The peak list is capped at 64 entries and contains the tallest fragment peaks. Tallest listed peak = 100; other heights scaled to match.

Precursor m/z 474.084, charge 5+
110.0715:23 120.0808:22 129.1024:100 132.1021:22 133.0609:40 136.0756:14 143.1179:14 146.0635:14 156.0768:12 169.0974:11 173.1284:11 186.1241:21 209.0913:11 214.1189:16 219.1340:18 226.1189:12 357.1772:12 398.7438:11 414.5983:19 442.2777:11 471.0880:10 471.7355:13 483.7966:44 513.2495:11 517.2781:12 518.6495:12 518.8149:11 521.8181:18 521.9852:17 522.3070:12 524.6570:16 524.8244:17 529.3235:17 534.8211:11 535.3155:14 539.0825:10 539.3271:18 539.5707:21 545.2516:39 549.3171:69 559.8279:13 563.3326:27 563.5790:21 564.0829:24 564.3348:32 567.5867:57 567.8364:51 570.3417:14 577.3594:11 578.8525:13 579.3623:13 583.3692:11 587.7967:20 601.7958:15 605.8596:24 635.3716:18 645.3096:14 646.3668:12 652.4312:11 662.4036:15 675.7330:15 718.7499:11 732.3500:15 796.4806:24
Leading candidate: VNKMKKEGKLIMGIGHRVKSI
How sure: 90%
Molecular formula: C104H188N32O26S2; Calculated mass: 2365.3814 Da; Explained intensity: 26%; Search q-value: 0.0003; From protein: ATP-citrate synthase (ACLY, P53396); Protein's organism: Homo sapiens
Marked peaks: Imm-H = 110.07 | y1 = 132.10 | a2 = 186.12 | b2 = 214.12 | y2 = 219.13 | y7^2 = 398.74 | y9^2 = 483.80 | internal MKKE = 517.28 | b9^2 = 522.31 | y10^2 = 549.32 | b10^2 = 578.85 | y11^2 = 605.86 | y12^2 = 662.40 | y18^3 = 675.73 | y7 = 796.48

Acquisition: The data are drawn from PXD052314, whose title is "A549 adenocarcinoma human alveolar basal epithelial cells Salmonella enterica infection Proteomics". The study covers Escherichia coli and Homo sapiens. Experimental condition: strain: A549; material: cells. The experiment did not involve protease digestion of the sample. Instrument used: Orbitrap Exploris 480. Fragmentation used: HCD.